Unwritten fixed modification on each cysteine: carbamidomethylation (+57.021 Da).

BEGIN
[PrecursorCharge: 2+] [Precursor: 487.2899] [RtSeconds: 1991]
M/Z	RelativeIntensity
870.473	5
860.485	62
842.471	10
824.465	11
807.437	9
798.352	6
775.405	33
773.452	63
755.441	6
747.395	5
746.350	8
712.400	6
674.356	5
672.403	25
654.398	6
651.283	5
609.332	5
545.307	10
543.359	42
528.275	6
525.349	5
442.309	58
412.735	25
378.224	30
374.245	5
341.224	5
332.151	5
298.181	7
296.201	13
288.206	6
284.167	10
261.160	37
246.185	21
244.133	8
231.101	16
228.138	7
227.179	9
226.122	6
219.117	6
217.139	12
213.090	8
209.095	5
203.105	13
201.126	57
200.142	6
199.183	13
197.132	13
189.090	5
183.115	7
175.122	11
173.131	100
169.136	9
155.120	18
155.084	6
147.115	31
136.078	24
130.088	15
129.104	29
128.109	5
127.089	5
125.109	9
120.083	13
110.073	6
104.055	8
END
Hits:
1) LSTETPVVK 99%
PTMs: none | Protein: Cell division protein (gpsB, A0A1D2KLB5) | Position in protein: 62-70
Peak assignments:
y1-H2O+	129.104
y1-NH3+	130.088
y1+	147.115
int(PV-CO)	169.136
a2+	173.131
b2-H2O+	183.115
int(ST)	189.090
int(PV)	197.132
b2+	201.126
int(TE-CO)	203.105
int(TE-H2O)	213.090
int(TE)	231.101
y2+	246.185
b3-H2O+	284.167
int(PVV)	296.201
int(TPV)	298.181
int(TET)	332.151
y7-H2O++	378.224
y4+	442.309
y5-H2O+	525.349
y5+	543.359
y6-H2O+	654.398
y6+	672.403
y7-H2O+	755.441
y7+	773.452
y8-H2O+	842.471
y8+	860.485

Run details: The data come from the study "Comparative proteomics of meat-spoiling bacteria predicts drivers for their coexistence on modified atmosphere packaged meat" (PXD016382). Digestion: trypsin. Instrument: Q Exactive HF-X; fragmentation: HCD.